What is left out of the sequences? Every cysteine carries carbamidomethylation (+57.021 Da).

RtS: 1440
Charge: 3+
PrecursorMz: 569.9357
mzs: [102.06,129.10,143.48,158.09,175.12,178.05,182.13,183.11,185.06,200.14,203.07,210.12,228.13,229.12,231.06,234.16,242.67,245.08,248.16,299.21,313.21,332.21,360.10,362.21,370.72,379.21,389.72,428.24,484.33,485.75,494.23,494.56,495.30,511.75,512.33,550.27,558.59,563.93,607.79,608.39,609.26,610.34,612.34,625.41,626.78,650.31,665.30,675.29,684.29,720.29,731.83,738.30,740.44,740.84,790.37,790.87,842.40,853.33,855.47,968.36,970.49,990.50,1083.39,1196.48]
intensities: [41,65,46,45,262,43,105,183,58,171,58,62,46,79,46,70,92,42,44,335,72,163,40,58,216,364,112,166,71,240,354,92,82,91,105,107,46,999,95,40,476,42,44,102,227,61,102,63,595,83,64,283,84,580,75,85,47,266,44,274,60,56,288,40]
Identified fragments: {"175.12": "y1", "379.21": "y3", "494.23": "y4", "609.26": "y5", "738.30": "y6", "853.33": "y7", "968.36": "y8", "1083.39": "y9", "1196.48": "y10", "512.33": "b4", "625.41": "b5", "313.21": "b5 2+", "740.44": "b6", "370.72": "b6 2+", "855.47": "b7", "428.24": "b7 2+", "970.49": "b8", "485.75": "b8 2+", "550.27": "b9 2+", "607.79": "b10 2+", "665.30": "b11 2+", "158.09": "y1-NH3", "720.29": "y6-H2O", "495.30": "b4-NH3", "248.16": "b4-NH3 2+", "608.39": "b5-NH3", "362.21": "b6-NH3 2+", "484.33": "a4", "563.93": "parent-H2O 3+", "200.14": "int(QV-CO)", "203.07": "int(DD-CO)", "228.13": "int(QV)", "229.12": "int(LD)", "231.06": "int(DD)", "245.08": "int(DE)", "360.10": "int(DDE)", "102.06": "immonium E"}
Candidate sequences:
* KRQVLDDDEDDGFR: firm, 99%
Modified residues: none | Formula: C70H110N22O28 | Precursor mass error: -0.4 ppm | Explained intensity: 63% | Cleavages seen: 9 of 13 | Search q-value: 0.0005 | Neutral mass: 1706.785 Da

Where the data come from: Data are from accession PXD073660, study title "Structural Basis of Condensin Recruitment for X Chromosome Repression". The analysed material came from Caenorhabditis elegans. The proteins underwent trypsin digestion. Source instrument: Orbitrap Ascend.